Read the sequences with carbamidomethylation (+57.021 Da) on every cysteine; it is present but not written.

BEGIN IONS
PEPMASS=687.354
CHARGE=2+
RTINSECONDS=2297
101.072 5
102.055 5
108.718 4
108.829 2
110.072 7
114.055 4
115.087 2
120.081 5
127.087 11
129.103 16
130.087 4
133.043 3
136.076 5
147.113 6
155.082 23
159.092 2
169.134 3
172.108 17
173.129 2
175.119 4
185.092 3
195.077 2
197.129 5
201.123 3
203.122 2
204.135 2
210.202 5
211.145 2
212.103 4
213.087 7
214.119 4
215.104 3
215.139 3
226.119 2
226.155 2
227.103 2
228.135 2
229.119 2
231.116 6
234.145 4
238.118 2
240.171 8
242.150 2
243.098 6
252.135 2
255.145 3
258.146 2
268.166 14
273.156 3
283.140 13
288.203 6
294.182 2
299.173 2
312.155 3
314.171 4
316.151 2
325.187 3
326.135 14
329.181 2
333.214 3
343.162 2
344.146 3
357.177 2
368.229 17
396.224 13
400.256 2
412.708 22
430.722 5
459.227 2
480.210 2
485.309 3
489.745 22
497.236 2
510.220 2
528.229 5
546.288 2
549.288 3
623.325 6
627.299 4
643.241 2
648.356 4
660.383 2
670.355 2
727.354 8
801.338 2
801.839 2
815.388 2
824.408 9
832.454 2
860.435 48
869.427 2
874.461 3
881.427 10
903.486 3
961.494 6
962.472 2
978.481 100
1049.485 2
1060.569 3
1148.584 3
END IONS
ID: GAPGLPGPP(+15.99)GPMGPR
Match confidence: low
Not ruled out: GAPGLPGPPGPM(+15.99)GPR - very low
The peaks do not settle the modification site.
Protein: Cuticle collagen 1-like (LOC116299669, A0A6P8IDG1); Position in protein: 140-154; Neutral mass: 1372.693 Da
Fragment assignments (best match): 101.072 -> a2; 175.119 -> y1; 226.119 -> b3; 252.135 -> int. PGP; 255.145 -> y2-NH3; 268.166 -> int. PGL; 283.140 -> b4; 325.187 -> int. GLPG; 368.229 -> a5; 396.224 -> b5; 412.708 -> y8++; 489.745 -> y10++; 546.288 -> y11++; 623.325 -> y13++; 727.354 -> y7; 824.408 -> y8; 881.427 -> y9; 978.481 -> y10; 1148.584 -> y12

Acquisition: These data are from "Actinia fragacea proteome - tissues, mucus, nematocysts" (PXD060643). This sample is of Actinia fragacea origin. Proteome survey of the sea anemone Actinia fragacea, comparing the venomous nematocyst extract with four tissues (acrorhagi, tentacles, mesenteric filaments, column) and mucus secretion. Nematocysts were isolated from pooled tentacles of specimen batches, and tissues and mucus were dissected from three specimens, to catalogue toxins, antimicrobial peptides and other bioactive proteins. Sample conditions: extract: SDT buffer protein extract, trypsin digest. Digestion was done with trypsin. The instrument in this experiment was Q Exactive HF; ions were fragmented by HCD.